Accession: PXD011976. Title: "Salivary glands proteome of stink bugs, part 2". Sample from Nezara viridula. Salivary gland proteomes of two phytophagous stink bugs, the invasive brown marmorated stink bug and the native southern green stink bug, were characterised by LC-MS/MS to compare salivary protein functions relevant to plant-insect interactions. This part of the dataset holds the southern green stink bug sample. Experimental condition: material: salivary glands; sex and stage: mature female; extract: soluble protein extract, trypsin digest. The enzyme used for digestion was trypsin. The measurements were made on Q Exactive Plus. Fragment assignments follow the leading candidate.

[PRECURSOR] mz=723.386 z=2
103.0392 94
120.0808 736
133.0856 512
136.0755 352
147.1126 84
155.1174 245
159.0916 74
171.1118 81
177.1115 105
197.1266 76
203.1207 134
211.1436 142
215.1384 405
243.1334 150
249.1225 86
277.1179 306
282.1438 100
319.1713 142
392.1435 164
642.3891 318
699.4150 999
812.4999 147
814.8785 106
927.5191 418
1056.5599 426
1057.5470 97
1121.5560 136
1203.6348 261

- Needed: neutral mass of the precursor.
  Take the m/z, subtract 1.00728, multiply what remains by 2, and you get 1444.757 Da.

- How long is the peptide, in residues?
  The peptide is 13 residues long.

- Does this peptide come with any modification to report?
  Nope.

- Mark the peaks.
  319.17 y3 | 642.39 y6 | 699.42 y7 | 812.50 y8 | 927.52 y9 | 1056.56 y10 | 1203.63 y11 | 243.13 b2 | 215.14 a2 | 171.11 IG internal | 211.14 PL internal | 249.12 FE-CO internal | 277.12 FE internal | 392.14 FED internal | 120.08 imm. F

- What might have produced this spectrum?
  ELFEDIGPLIGSR (very high, 99%)

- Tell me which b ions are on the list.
  b2.

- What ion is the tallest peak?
  That peak, m/z 699.4150, is y7: the last 7 residues (GPLIGSR), charge 1+.

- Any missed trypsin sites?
  No, none.

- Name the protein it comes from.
  RRM domain-containing protein (NEZAVI_LOCUS12971, A0A9P0MU65), residues 234 to 246.